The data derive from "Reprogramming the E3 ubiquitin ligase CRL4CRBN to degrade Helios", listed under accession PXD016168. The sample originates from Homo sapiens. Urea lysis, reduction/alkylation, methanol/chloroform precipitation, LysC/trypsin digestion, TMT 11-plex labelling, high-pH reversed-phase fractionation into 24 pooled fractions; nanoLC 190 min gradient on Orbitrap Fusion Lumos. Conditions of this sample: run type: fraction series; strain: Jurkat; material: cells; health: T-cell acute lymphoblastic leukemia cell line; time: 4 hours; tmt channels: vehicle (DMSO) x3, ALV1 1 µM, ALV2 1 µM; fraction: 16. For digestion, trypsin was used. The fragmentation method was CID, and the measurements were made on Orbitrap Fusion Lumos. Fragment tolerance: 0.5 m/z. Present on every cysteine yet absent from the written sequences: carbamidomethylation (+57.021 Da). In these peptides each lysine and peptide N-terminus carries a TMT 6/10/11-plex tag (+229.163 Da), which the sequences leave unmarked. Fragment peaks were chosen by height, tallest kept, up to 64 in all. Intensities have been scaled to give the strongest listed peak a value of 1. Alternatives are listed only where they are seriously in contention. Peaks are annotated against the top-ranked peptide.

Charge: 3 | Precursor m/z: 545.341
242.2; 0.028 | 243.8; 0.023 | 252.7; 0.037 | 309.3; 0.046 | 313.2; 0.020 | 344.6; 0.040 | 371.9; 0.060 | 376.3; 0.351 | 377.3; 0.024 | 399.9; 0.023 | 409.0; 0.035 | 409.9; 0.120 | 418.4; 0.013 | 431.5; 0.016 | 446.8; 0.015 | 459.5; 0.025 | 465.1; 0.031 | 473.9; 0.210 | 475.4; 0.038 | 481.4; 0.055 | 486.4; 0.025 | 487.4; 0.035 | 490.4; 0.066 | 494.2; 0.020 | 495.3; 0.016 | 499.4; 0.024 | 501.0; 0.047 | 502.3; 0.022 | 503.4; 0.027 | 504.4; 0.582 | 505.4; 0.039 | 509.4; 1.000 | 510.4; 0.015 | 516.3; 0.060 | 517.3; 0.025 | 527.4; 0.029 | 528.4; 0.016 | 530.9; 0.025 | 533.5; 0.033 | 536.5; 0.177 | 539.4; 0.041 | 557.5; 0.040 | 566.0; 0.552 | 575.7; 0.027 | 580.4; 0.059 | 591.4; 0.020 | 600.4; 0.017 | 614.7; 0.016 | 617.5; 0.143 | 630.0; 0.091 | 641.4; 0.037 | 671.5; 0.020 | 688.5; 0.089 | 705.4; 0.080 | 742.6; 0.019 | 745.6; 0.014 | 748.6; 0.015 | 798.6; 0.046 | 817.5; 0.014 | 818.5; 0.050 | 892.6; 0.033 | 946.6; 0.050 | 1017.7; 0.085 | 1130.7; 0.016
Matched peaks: {"y1": 376.3, "y2": 504.4, "y2^2+": 252.7, "y3": 617.5, "y3^2+": 309.3, "y4": 688.5, "y5^2+": 409.0, "b2": 490.4, "b4": 705.4, "b5": 818.5, "b5^2+": 409.9, "b6": 946.6, "b6^2+": 473.9, "b7": 1017.7, "b7^2+": 509.4, "b8": 1130.7, "b8^2+": 566.0, "b9^2+": 630.0, "y2-18": 486.4, "y2-17": 487.4, "y4-17": 671.5, "y2 isotope": 505.4}
Candidate: FISQLQALQK (firm)
PTMs: only the fixed ones
Formula: C70[13C]8H130N16[15N]2O19
Calculated mass: 1632.9969 Da
Cleavages seen: 7 of 9
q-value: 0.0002
Precursor neutral mass: 1633.001 Da
Order not fixed by the main ion series: F1-I2, S3-Q4